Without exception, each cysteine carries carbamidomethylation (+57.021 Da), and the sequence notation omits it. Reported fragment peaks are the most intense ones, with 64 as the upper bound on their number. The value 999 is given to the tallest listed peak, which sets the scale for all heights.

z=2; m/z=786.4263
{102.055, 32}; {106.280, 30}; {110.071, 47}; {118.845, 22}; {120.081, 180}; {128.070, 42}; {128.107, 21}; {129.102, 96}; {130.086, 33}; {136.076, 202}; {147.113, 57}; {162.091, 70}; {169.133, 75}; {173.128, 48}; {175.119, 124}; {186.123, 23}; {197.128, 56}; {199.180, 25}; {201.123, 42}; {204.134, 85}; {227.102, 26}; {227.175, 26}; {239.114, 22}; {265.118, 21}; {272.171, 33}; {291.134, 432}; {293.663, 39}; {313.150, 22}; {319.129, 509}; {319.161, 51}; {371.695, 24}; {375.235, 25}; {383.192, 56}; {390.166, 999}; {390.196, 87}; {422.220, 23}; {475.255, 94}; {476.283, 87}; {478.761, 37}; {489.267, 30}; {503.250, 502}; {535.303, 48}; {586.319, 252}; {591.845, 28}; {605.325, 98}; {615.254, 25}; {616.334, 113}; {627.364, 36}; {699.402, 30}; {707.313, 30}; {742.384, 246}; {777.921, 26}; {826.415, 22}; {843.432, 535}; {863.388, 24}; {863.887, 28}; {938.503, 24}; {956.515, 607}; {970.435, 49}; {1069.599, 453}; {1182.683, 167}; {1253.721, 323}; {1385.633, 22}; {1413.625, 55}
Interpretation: (+26)-YEALLLTHETSIR - 0.90
Monoisotopic mass: 1570.8355 Da
Precursor error: +1.6 ppm
Share of listed intensity explained: 79%
Bond coverage: 10 of 12
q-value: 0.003
Residues the ladder does not order: Y1-E2, S11-I12
Fragment ions: {"b3": 390.166, "y8": 956.515, "y7": 843.432, "b2": 319.129, "b4": 503.250, "y9": 1069.599, "a2": 291.134, "y11": 1253.721, "y6": 742.384, "Imm-Y": 136.076, "y10": 1182.683, "y1": 175.119, "b5": 616.334, "y5": 605.325, "a4": 475.255, "y4": 476.283, "a1": 162.091, "y9++": 535.303, "SI-CO internal": 173.128, "Imm-H": 110.071, "SI internal": 201.123, "y8++": 478.761, "y11++": 627.364, "Imm-E": 102.055, "y10++": 591.845, "LL internal": 227.175, "y3": 375.235, "LL-CO internal": 199.180, "y8-H2O": 938.503, "y6++": 371.695, "y7++": 422.220, "TH internal": 239.114}

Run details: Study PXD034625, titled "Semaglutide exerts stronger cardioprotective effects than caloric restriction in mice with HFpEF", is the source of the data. Sample species: Mus musculus. Recorded for this sample: material: blood plasma. The digesting enzyme was trypsin. MS/MS fragmentation: HCD.